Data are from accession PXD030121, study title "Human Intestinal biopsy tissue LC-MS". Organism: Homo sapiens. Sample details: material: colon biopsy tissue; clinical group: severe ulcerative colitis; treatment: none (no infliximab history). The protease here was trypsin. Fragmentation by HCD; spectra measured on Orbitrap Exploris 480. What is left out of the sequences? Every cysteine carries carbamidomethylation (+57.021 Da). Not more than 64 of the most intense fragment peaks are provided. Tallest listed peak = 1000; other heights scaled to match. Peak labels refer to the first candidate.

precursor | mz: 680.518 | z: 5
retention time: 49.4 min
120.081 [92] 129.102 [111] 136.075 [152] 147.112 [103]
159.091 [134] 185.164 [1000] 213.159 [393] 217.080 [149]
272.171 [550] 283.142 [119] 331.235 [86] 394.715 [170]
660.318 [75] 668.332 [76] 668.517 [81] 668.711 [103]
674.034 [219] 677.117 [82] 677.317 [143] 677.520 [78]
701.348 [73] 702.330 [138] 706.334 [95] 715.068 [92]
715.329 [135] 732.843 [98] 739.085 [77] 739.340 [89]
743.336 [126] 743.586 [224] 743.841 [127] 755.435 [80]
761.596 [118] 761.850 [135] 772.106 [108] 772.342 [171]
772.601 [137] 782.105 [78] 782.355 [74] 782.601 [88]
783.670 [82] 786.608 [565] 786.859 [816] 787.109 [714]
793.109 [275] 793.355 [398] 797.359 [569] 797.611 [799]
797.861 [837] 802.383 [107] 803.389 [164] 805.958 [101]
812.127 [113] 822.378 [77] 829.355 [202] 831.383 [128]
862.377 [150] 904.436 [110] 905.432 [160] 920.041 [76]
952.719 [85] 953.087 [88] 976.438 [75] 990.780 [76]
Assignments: 129.102 = y1-H2O; 147.112 = y1; 185.164 = a2; 213.159 = b2; 331.235 = y3; 394.715 = y7^2; 677.117 = precursor-NH3^5; 677.317 = precursor-NH3^5 13C; 677.520 = precursor-NH3^5 13C2; 783.670 = y20^3; 822.378 = y15-H2O^2; 829.355 = y21^3; 831.383 = y15^2; 862.377 = y22^3; 953.087 = y24^3; 990.780 = y25^3
Ranked matches: {"LVTDLTK[+43.0058]VHTECCHGDLLECADDRADLAK": "long shot"}
Measured neutral mass: 3397.554 Da